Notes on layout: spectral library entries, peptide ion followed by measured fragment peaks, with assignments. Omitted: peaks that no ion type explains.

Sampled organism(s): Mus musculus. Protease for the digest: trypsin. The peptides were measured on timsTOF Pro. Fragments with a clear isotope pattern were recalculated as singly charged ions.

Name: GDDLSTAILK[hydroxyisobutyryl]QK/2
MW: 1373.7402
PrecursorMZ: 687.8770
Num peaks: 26
275.168 28 y(2)
288.081 138 b(3)
373.169 137 a(4)
401.167 68 b(4)
435.274 33 y(7)-H2O(2+)
488.196 63 b(5)
489.301 496 y(3)
571.230 27 b(6)-H2O
584.375 30 y(4)-H2O
585.366 27 y(4)-NH3
602.383 411 y(4)
650.362 72 y(11)-H2O(2+)
660.283 61 b(7)
678.867 44 precursor-H2O(2+)
715.470 359 y(5)
755.368 61 b(8)-H2O
786.508 521 y(6)
868.432 34 b(9)-H2O
870.523 23 y(7)-NH3
886.442 20 b(9)
887.551 648 y(7)
957.556 23 y(8)-NH3
974.588 999 y(8)
1087.674 56 y(9)
1228.638 25 b(11)
1374.749 295 precursor
Confidence: 90%